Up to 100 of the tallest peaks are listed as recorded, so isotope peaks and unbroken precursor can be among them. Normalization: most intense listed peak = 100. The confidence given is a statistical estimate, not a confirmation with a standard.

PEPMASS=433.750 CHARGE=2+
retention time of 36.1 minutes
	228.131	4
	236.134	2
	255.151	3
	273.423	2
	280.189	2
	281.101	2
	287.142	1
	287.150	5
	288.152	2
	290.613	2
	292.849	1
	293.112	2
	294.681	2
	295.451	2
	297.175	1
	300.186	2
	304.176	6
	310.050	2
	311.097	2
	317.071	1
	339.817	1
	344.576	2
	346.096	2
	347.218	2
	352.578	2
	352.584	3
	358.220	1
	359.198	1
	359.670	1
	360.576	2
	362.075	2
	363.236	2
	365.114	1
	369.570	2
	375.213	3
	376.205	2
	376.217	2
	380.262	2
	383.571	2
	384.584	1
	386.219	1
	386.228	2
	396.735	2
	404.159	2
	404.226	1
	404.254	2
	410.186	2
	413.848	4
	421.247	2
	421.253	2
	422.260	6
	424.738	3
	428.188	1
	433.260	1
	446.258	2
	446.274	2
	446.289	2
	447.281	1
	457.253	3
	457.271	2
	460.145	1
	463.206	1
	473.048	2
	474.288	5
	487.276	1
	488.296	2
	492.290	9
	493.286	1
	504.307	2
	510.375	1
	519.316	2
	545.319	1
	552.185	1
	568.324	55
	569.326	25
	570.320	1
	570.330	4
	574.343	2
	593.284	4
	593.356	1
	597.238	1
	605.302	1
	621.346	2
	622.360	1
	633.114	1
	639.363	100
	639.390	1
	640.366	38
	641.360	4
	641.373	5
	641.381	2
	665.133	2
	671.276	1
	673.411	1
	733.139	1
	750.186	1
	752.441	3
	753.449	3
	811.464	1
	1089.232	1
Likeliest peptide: GGLAFRVF
Probability correct: 95%
Modified residues: none; Chemical formula: C42H63N11O9; Calculated monoisotopic mass: 865.4810 Da; Bonds covered: 4 of 7; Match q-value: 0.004; Source protein: Phenylalanine-4-hydroxylase (Pah, P16331); Location: 256-263; Residues whose order the peaks leave open: R6-F8
Identified fragments: 228.131 is b3; 304.176 is internal FR; 375.213 is internal AFR; 404.226 is y3-NH3; 421.253 is y3; 424.738 is prec-H2O++; 488.296 is internal LAFR; 568.324 is y4; 569.326 is y4 13C; 570.330 is y4 13C2; 639.363 is y5; 640.366 is y5 13C; 641.373 is y5 13C2; 752.441 is y6

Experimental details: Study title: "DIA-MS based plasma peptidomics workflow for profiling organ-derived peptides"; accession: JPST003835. Origin (species): Mus musculus. The sample: material: plasma; extract: endogenous peptide extract. Measurement was carried out with no protease digestion. Acquisition instrument: timsTOF HT.